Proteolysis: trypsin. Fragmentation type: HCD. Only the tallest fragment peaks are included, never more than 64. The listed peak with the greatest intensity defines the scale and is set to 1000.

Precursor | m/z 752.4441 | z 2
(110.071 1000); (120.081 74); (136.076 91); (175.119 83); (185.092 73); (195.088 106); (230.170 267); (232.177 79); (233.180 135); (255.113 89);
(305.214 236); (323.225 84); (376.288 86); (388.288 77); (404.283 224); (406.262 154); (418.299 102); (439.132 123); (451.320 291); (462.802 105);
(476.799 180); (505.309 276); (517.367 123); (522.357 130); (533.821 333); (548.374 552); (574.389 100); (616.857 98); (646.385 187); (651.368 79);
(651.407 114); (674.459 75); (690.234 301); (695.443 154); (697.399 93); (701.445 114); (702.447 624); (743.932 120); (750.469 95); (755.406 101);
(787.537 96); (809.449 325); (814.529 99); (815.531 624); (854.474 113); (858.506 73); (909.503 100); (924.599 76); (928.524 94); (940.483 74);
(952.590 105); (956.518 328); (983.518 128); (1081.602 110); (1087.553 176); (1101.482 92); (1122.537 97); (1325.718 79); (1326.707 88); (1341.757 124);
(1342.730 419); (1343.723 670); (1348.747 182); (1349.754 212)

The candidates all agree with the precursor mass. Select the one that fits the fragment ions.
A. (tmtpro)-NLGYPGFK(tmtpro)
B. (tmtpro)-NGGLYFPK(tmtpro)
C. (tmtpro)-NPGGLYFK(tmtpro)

Option B.

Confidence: probable
Peak labels:
548.374 y2
956.518 b6
809.449 b5
451.320 y1
505.309 a3
305.214 intact tag
646.385 b4
695.443 y3
743.932 prec-NH3++
928.524 a6
136.076 immonium Y
120.081 immonium F
858.506 y4